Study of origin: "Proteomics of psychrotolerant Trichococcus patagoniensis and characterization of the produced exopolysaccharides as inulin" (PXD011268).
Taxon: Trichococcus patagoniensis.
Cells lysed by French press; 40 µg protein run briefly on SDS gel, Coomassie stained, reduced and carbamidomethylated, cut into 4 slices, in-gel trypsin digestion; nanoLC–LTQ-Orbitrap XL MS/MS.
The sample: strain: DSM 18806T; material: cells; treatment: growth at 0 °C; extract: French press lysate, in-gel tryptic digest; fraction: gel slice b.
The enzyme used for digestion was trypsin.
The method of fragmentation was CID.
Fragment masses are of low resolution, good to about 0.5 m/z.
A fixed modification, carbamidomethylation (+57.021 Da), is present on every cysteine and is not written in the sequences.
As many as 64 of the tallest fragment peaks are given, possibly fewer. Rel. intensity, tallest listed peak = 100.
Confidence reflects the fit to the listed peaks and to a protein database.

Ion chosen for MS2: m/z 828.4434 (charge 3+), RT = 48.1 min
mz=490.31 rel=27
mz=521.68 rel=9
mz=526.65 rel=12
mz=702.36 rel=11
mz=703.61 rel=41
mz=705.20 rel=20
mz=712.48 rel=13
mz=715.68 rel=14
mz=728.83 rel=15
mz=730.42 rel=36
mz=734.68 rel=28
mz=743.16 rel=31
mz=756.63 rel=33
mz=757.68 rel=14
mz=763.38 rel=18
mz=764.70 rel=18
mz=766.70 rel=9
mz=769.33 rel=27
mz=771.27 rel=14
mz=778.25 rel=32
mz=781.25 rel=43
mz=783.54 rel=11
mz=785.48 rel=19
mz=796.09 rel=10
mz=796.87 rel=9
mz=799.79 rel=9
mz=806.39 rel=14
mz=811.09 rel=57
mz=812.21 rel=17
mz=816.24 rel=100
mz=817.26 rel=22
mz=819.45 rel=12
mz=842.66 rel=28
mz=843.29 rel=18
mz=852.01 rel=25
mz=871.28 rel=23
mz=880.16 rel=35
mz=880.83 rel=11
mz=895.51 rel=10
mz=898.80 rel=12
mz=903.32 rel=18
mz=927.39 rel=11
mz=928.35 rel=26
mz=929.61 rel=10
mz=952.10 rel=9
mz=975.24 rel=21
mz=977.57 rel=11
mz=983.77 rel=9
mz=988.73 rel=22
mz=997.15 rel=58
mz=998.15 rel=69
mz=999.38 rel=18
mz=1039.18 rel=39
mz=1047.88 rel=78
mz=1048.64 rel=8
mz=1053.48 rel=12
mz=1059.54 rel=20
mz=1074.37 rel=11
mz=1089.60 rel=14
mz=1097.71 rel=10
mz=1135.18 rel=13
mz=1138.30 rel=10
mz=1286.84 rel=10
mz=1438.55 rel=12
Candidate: GNAQIVKSSIPLSEMFGYATTLR (fairly confident)
Modifications: none | Monoisotopic mass: 2482.2890 Da | Intensity explained: 35% | Cleavages seen: 9 of 22 | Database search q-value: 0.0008 | Source protein: Elongation factor G (fusA, A0A2T5IP98) | Position in protein: 637-659 | Taxon: Trichococcus patagoniensis | Residues the ladder does not order: G1-Q4, I5-S9, P11-E14, Y18-A19, T21-R23
Fragment assignments: y4 490.31; y19+++ 705.20; y13++ 743.16; y7-H2O 763.38; b15-H2O++ 769.33; b15++ 778.25; y7 781.25; y14++ 799.79; b16++ 852.01; b17++ 880.16; y8 928.35; b19++ 997.15; b20-H2O++ 1039.18; b20++ 1047.88; y9 1059.54; b21-H2O++ 1089.60